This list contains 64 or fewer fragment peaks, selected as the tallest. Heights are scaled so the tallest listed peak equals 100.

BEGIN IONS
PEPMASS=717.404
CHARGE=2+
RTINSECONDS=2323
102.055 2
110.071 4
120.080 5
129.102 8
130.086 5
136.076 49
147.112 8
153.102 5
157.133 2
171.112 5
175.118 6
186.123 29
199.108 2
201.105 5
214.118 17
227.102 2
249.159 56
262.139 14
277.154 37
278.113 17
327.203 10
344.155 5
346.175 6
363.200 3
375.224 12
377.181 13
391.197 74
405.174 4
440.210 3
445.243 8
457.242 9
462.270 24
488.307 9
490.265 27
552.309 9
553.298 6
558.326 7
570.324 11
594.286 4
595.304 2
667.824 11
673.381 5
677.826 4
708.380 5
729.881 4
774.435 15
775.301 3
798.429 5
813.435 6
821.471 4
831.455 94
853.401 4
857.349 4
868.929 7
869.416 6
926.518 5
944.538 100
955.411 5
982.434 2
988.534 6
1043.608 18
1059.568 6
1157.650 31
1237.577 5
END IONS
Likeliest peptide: LYNVIGTNALIDK
Match confidence: 99%
Mods: none
Elemental formula: C65H108N16O20
Monoisotopic mass: 1432.7926 Da
Share of listed intensity explained: 79%
Precursor neutral mass: 1432.793 Da
Order not fixed by the main ion series: L1-Y2, N8-A9
What each peak is: y1 = 147.112, y2 = 262.139, y3 = 375.224, y4 = 488.307, y6 = 673.381, y7 = 774.435, y8 = 831.455, y9 = 944.538, y10 = 1043.608, y11 = 1157.650, b2 = 277.154, b3 = 391.197, b4 = 490.265, y1-H2O = 129.102, y1-NH3 = 130.086, y11-H2O++ = 570.324, a2 = 249.159, a3 = 363.200, a4 = 462.270, internal IG = 171.112, internal NV-CO = 186.123, internal NV = 214.118, internal YN = 278.113, internal NVI = 327.203, internal GTNA = 344.155, internal YNV = 377.181, imm(Y) = 136.076

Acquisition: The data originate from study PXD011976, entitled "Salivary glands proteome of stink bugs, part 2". The sample material stems from Nezara viridula. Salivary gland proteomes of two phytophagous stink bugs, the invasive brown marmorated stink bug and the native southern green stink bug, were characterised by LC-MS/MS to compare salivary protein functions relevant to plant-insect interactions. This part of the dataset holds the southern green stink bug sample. Sample details: material: salivary glands; sex and stage: mature female; extract: soluble protein extract, trypsin digest. The sample was digested using trypsin. The measurements were made on Q Exactive Plus.